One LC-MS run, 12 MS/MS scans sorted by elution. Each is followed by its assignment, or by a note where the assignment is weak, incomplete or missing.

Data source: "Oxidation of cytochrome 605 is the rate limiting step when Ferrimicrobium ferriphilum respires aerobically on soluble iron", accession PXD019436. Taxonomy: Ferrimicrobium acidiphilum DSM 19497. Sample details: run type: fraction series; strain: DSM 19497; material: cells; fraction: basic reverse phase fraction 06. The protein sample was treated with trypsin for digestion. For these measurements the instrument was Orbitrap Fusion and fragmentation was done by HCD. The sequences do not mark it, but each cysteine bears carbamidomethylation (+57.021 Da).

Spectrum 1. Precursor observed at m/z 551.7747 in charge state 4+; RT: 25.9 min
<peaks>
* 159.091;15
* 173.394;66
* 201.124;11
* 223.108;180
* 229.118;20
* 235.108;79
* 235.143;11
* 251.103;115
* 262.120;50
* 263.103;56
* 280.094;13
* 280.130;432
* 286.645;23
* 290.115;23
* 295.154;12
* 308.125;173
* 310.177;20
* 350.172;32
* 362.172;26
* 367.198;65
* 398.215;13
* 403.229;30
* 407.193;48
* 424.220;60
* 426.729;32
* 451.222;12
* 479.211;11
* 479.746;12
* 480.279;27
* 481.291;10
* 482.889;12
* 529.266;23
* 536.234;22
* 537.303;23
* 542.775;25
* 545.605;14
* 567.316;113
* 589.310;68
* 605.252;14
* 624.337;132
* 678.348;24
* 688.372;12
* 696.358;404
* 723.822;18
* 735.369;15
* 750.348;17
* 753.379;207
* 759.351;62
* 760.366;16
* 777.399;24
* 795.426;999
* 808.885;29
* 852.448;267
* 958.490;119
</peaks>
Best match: GSKNKYEVDHETGAVWLDR (0.60) / another sequence or form (0.40)
Peak labels:
ion	m/z
Imm-W	159.091
y4-NH3^2	286.645
y4^2	295.154
y3	403.229
y4	589.310
b6	678.348
y5	688.372
b14-NH3^2	750.348

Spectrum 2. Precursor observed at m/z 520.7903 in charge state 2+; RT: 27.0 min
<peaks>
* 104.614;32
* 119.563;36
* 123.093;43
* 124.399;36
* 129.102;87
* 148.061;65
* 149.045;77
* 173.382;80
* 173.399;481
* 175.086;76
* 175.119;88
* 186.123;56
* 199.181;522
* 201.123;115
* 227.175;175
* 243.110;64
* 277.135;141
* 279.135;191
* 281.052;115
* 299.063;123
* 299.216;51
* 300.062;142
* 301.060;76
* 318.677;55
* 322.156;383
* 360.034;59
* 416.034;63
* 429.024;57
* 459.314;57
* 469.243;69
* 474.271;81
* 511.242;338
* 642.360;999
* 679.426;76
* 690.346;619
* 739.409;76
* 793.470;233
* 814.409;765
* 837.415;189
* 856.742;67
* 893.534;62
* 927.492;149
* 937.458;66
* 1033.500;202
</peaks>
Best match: LLGDPEQIR (0.75) / another sequence or form (0.25)
Peak labels:
ion	m/z
y1	175.119
a2	199.181
b2	227.175
y5	642.360
y7	814.409
y8	927.492

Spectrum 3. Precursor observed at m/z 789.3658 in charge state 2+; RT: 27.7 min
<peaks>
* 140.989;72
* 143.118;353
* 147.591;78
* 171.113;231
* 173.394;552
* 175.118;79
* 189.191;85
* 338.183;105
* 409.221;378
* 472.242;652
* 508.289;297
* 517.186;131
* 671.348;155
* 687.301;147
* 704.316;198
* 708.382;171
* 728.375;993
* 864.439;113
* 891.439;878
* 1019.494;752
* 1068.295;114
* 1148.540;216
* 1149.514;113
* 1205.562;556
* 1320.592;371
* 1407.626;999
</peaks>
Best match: unidentified

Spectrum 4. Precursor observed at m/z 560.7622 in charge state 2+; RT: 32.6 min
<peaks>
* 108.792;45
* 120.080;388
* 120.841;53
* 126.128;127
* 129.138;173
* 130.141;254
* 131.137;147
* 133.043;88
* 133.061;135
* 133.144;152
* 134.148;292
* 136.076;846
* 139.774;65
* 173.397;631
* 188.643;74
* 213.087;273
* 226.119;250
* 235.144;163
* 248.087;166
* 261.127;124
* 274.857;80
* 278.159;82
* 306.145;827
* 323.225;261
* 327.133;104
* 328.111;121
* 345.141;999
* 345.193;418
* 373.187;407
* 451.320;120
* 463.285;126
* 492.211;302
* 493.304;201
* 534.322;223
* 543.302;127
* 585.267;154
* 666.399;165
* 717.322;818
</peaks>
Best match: not identified

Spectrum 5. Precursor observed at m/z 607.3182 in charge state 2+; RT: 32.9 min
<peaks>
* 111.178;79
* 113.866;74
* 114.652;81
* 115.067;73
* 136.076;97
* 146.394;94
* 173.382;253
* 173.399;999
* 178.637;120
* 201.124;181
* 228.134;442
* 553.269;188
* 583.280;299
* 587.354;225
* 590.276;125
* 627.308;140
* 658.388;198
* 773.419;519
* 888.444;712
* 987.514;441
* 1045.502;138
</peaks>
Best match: unassigned

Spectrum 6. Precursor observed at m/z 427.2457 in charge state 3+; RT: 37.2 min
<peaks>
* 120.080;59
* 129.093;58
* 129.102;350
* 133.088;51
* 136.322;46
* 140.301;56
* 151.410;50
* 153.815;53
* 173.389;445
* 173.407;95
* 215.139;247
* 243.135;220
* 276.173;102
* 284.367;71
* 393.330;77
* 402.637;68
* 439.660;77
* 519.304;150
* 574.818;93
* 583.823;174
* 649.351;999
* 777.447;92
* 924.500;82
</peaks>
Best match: unknown

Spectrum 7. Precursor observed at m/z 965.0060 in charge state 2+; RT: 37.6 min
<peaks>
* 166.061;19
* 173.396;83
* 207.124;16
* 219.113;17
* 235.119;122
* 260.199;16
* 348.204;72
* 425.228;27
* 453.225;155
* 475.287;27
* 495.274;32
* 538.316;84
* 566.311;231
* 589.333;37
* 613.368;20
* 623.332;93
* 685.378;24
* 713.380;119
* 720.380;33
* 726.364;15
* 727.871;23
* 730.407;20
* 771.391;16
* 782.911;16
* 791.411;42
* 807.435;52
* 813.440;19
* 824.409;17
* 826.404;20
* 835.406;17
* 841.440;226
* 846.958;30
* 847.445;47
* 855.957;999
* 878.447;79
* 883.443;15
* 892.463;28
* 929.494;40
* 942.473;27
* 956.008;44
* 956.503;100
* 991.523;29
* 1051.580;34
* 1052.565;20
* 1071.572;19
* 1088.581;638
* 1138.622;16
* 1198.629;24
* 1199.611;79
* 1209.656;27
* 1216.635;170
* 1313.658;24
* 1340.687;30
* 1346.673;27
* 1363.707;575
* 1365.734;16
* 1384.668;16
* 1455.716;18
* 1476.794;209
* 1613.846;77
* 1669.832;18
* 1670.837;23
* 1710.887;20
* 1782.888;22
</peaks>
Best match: AFPHIFQPLSAMNSQIK (0.99)
Peak labels:
ion	m/z
PH-CO internal	207.124
b2	219.113
PH internal	235.119
y2	260.199
PHI internal	348.204
a4	425.228
b4	453.225
y4	475.287
FPHI internal	495.274
a5	538.316
b5	566.311
y5	589.333
PHIFQ internal	623.332
b6	713.380
y6	720.380
b13^2	727.871
b14^2	771.391
y7	791.411
y14^2	807.435
a7	813.440
b7-NH3	824.409
b15-H2O^2	826.404
b15^2	835.406
b7	841.440
y15-H2O^2	846.958
y15-NH3^2	847.445
y15^2	855.957
y8	878.447
b16-NH3^2	883.443
y16^2	929.494
precursor-H2O^2	956.008
precursor-NH3^2	956.503
y9	991.523
b9	1051.580
y10	1088.581
b10	1138.622
y11-H2O	1198.629
y11-NH3	1199.611
b11	1209.656
y11	1216.635
b12	1340.687
y12-NH3	1346.673
y12	1363.707
y13	1476.794
y14	1613.846
b15	1669.832
b15+i	1670.837
y15	1710.887
b16	1782.888

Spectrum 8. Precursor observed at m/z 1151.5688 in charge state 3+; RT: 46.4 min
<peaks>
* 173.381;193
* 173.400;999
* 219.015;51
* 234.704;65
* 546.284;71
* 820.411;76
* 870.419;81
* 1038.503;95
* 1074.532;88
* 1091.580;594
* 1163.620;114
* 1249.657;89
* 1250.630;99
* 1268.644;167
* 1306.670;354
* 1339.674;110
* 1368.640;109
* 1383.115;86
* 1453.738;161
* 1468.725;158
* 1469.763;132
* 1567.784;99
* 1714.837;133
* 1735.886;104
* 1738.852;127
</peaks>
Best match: no confident match

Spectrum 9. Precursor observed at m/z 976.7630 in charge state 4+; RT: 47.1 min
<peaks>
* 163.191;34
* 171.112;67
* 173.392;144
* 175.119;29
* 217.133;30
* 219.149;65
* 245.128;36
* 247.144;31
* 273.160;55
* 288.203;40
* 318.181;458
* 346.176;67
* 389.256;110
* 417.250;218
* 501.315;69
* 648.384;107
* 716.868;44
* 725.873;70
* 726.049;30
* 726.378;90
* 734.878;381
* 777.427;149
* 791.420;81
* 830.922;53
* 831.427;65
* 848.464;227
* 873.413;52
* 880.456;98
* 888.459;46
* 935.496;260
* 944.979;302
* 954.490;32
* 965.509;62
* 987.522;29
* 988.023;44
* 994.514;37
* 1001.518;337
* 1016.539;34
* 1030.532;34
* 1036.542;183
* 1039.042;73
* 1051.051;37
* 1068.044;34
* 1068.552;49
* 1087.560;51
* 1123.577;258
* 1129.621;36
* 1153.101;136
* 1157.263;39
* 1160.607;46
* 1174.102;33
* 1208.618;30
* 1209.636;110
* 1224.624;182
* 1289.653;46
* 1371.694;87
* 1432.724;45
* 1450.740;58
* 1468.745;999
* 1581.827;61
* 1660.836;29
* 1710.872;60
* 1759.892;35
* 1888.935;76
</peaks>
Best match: unidentified

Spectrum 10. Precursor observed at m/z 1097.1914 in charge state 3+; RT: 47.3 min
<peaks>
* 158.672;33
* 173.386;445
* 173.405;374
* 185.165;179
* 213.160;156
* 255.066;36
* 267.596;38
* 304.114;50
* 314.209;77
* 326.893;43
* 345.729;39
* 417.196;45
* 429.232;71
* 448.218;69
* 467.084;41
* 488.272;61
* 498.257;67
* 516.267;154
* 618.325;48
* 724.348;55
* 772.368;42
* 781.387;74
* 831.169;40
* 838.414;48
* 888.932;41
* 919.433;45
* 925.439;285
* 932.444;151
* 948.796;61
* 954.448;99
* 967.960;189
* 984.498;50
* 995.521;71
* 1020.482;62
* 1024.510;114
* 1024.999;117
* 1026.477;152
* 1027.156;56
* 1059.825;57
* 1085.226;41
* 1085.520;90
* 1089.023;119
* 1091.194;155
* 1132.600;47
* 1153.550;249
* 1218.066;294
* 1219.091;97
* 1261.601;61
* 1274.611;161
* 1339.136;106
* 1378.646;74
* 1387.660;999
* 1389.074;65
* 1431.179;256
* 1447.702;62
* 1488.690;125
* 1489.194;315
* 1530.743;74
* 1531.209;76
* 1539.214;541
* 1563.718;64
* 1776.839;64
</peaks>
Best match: not identified

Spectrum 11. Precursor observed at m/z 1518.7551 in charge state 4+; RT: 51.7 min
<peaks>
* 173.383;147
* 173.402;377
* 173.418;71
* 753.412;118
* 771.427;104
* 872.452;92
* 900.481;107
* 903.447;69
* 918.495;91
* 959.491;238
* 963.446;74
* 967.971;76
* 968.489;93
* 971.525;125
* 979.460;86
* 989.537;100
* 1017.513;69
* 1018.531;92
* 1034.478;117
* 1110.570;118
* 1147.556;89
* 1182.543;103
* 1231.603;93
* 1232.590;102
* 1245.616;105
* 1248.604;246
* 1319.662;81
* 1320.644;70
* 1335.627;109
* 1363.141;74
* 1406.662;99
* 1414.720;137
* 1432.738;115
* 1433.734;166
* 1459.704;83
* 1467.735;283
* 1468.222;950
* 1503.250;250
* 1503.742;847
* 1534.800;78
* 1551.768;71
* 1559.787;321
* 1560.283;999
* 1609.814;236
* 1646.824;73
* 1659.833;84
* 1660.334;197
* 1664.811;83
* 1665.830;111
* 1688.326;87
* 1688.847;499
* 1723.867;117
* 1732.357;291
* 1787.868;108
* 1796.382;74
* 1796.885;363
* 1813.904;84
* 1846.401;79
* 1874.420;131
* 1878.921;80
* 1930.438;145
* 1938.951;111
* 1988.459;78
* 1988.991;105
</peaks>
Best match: no peptide assigned

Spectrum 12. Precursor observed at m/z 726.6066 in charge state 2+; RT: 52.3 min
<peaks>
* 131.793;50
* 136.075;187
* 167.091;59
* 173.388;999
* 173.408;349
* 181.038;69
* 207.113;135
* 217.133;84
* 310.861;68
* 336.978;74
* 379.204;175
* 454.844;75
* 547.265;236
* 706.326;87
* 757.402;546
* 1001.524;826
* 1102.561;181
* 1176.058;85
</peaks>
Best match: unassigned